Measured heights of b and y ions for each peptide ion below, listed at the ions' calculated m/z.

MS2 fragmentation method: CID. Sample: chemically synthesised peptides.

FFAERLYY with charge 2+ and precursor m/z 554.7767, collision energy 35
182.081 14 y1
295.144 29 b2
326.166 1 b5++
345.145 16 y2
366.181 5 b3
382.708 1 b6++
407.708 2 y6++
458.229 2 y3
464.240 26 b7++
481.243 2 y7++
495.224 3 b4
614.330 6 y4
651.325 6 b5
743.372 14 y5
764.409 24 b6
814.409 100 y6
927.472 54 b7
961.478 4 y7

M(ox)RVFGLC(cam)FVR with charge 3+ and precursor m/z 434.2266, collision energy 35
175.119 5 y1
202.110 1 b3++
211.132 5 y3++
274.187 14 y2
275.644 4 b4++
291.147 58 y4++
304.144 7 b2
304.155 7 b5++
347.689 19 y5++
360.697 61 b6++
376.200 8 y6++
403.212 7 b3
421.256 75 y3
440.712 7 b7++
449.734 4 y7++
499.268 2 y8++
514.246 10 b8++
550.281 8 b4
563.780 8 b9++
577.319 3 y9++
581.286 100 y4
607.302 27 b5
694.370 3 y5
720.386 33 b6
751.392 4 y6
880.417 2 b7
898.460 1 y7
1027.485 1 b8

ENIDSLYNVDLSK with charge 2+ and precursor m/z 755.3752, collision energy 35
234.145 7 y2
244.093 5 b2
338.187 1 y6++
347.229 16 y3
357.177 5 b3
462.256 53 y4
472.204 5 b4
476.261 1 y8++
519.777 1 y9++
559.236 5 b5
561.324 21 y5
577.290 1 y10++
633.832 7 y11++
672.320 18 b6
675.367 60 y6
690.854 2 y12++
835.383 9 b7
838.430 100 y7
949.426 5 b8
951.515 29 y8
1038.547 37 y9
1048.495 14 b9
1153.573 45 y10
1163.521 7 b10
1266.658 13 y11
1276.606 12 b11
1363.638 4 b12
1380.701 1 y12

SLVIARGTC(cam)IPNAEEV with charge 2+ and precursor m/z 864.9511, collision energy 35
247.129 1 y2
300.192 1 b3
376.171 1 y3
413.276 2 b4
447.209 1 y4
484.313 1 b5
536.303 1 b10++
561.251 1 y5
584.829 1 b11++
623.298 1 y11++
640.414 8 b6
658.304 79 y6
677.369 4 b13++
697.436 2 b7
715.359 3 y13++
741.890 8 b14++
764.893 2 y14++
771.388 14 y7
798.483 9 b8
821.435 1 y15++
931.419 4 y8
958.514 15 b9
1032.467 1 y9
1071.598 100 b10
1089.488 3 y10
1168.651 1 b11
1245.589 2 y11
1282.694 2 b12
1316.626 2 y12
1353.731 4 b13
1429.710 1 y13
1482.773 3 b14
1528.779 1 y14

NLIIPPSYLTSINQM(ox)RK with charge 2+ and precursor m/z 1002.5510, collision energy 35
303.214 1 y2
341.218 17 b3
450.249 1 y3
454.302 6 b4
497.261 1 y8++
551.355 1 b5
578.308 1 y4
635.335 1 y10++
648.408 1 b6
692.351 3 y5
727.377 2 y12++
735.440 1 b7
775.903 100 y13++
805.435 2 y6
832.445 20 y14++
892.467 3 y7
898.503 2 b8
929.498 2 b16++
945.529 3 y16++
1011.587 1 b9
1106.599 2 y9
1112.635 1 b10
1199.667 1 b11
1269.662 1 y10
1312.751 2 b12
1356.694 1 y11
1426.794 1 b13
1453.747 3 y12
1550.800 62 y13
1663.884 4 y14
1701.888 1 b15
1776.968 1 y15

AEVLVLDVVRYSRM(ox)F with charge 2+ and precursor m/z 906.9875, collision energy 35
300.155 1 b3
313.122 1 y2
413.239 1 b4
469.223 1 y3
487.747 1 y7++
512.308 1 b5
537.282 1 y8++
556.255 1 y4
594.795 1 y9++
625.392 1 b6
629.364 1 b11++
651.337 1 y10++
672.880 1 b12++
700.871 1 y11++
719.318 1 y5
740.419 1 b7
750.930 1 b13++
757.413 1 y12++
806.948 2 y13++
824.448 1 b14++
839.487 1 b8
871.469 1 y14++
875.419 100 y6
938.556 1 b9
974.488 1 y7
1073.556 1 y8
1094.657 1 b10
1188.583 1 y9
1257.720 1 b11
1301.667 1 y10
1344.752 1 b12
1400.735 1 y11
1500.853 1 b13
1647.889 1 b14

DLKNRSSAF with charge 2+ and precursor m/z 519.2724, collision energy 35
166.086 3 y1
229.118 3 b2
237.123 2 y2
284.148 1 y5++
314.182 2 b5++
324.155 1 y3
341.169 1 y6++
357.213 1 b3
357.698 1 b6++
401.214 2 b7++
405.217 42 y7++
411.187 1 y4
436.733 11 b8++
461.759 100 y8++
471.256 1 b4
567.289 3 y5
627.357 4 b5
681.331 26 y6
714.389 2 b6
801.421 2 b7
809.426 9 y7
872.458 3 b8
922.510 1 y8

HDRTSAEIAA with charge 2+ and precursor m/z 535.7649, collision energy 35
161.092 1 y2
253.093 3 b2
274.176 1 y3
299.141 1 b5++
334.659 1 b6++
399.180 16 b7++
403.219 1 y4
409.194 1 b3
409.722 1 y8++
455.723 49 b8++
491.241 100 b9++
510.242 1 b4
561.288 1 y6
597.274 1 b5
662.336 1 y7
668.311 2 b6
797.354 9 b7
818.437 4 y8
910.438 6 b8
933.464 1 y9
981.475 1 b9